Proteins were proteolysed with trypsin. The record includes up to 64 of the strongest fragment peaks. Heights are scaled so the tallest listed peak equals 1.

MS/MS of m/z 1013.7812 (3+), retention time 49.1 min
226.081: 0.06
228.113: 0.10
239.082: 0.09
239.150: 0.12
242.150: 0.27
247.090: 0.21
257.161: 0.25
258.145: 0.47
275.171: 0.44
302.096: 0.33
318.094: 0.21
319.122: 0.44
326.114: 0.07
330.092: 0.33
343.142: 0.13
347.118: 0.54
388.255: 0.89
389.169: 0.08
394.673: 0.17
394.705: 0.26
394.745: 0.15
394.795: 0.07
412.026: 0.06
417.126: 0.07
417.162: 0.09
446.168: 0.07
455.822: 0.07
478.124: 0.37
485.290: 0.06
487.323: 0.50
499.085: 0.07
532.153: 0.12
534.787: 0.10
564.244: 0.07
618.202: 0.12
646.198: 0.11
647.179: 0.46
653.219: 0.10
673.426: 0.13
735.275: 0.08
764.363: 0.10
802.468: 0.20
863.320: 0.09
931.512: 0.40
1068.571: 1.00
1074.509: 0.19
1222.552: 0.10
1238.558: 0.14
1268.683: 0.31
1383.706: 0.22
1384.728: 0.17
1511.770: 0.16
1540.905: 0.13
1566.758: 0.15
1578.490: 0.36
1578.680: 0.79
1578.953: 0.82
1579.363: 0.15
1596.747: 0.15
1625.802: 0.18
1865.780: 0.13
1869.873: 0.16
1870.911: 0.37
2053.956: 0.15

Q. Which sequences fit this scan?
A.
#1 WC[Carbamidomethyl]SDDVENYGSTNQDSLHEESVVLQK (0.99)

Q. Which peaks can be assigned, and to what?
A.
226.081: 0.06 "?"
228.113: 0.10 "?"
239.082: 0.09 "?"
239.150: 0.12 "?"
242.150: 0.27 "internal LQ"
247.090: 0.21 "?"
257.161: 0.25 "y2-H2O+"
258.145: 0.47 "y2-NH3+"
275.171: 0.44 "y2+"
302.096: 0.33 "?"
318.094: 0.21 "internal SDD"
319.122: 0.44 "a2+"
326.114: 0.07 "?"
330.092: 0.33 "?"
343.142: 0.13 "?"
347.118: 0.54 "b2+"
388.255: 0.89 "y3+"
389.169: 0.08 "?"
394.673: 0.17 "?"
394.705: 0.26 "?"
394.745: 0.15 "?"
394.795: 0.07 "?"
412.026: 0.06 "?"
417.126: 0.07 "?"
417.162: 0.09 "internal SDDV"
446.168: 0.07 "?"
455.822: 0.07 "?"
478.124: 0.37 "internal C[Carbamidomethyl]SDD"
485.290: 0.06 "?"
487.323: 0.50 "y4+"
499.085: 0.07 "?"
532.153: 0.12 "?"
534.787: 0.10 "y9++"
564.244: 0.07 "?"
618.202: 0.12 "?"
646.198: 0.11 "b5-H2O+"
647.179: 0.46 "?"
653.219: 0.10 "?"
673.426: 0.13 "y6+"
735.275: 0.08 "?"
764.363: 0.10 "?"
802.468: 0.20 "y7+"
863.320: 0.09 "?"
931.512: 0.40 "y8+"
1068.571: 1.00 "y9+"
1074.509: 0.19 "y19++"
1222.552: 0.10 "?"
1238.558: 0.14 "?"
1268.683: 0.31 "y11+"
1383.706: 0.22 "y12+"
1384.728: 0.17 "?"
1511.770: 0.16 "y13+"
1540.905: 0.13 "?"
1566.758: 0.15 "?"
1578.490: 0.36 "?"
1578.680: 0.79 "?"
1578.953: 0.82 "?"
1579.363: 0.15 "?"
1596.747: 0.15 "?"
1625.802: 0.18 "y14+"
1865.780: 0.13 "?"
1869.873: 0.16 "?"
1870.911: 0.37 "y17+"
2053.956: 0.15 "?"

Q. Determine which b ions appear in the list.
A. b2.

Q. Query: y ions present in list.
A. y2, y3, y4, y6, y7, y8, y9, y11, y12, y13, y14, y17 and y19.

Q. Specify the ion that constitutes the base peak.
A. You are looking at y9+ at m/z 1068.571, which corresponds to the last 9 residues (HEESVVLQK), charge 1+.